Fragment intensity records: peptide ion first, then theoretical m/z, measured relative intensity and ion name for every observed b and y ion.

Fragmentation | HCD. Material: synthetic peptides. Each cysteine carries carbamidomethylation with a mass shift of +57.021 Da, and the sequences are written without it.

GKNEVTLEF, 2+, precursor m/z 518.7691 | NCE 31
[166.09,100.0] y1;[629.33,20.0] b6;[528.28,19.0] b5;[742.41,17.0] b7;[871.45,15.0] b8;
[295.13,10.0] y2;[429.21,10.0] b4;[186.12,6.0] b2;[300.17,4.0] b3;[315.17,4.0] b6^2+;
[509.26,2.0] y4

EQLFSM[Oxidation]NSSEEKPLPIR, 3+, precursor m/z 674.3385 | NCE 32
[595.39,100.0] y5;[752.38,94.0] y13^2+;[825.91,61.0] y14^2+;[258.11,54.0] b2;[385.26,41.0] y3;
[708.86,32.0] y12^2+;[882.45,31.0] y15^2+;[635.34,27.0] y11^2+;[175.12,21.0] y1;[723.49,21.0] y6;
[1068.60,17.0] y9;[852.53,16.0] y7;[981.57,14.0] y8;[371.19,12.0] b3;[1155.64,11.0] y10;
[578.32,10.0] y10^2+;[1269.68,9.0] y11;[498.34,4.0] y4;[362.25,3.0] y6^2+;[534.81,2.0] y9^2+;
[288.20,1.0] y2;[298.20,1.0] y5^2+;[518.26,1.0] b4

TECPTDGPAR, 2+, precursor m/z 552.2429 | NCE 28
[437.20,100.0] y8^2+;[713.36,100.0] y7;[873.39,41.0] y8;[231.10,29.0] b2;[391.13,26.0] b3;
[400.23,18.0] y4;[357.18,8.0] y7^2+;[616.30,6.0] y6;[515.26,4.0] y5;[175.12,2.0] y1;
[343.21,2.0] y3;[501.72,2.0] y9^2+;[704.26,1.0] b6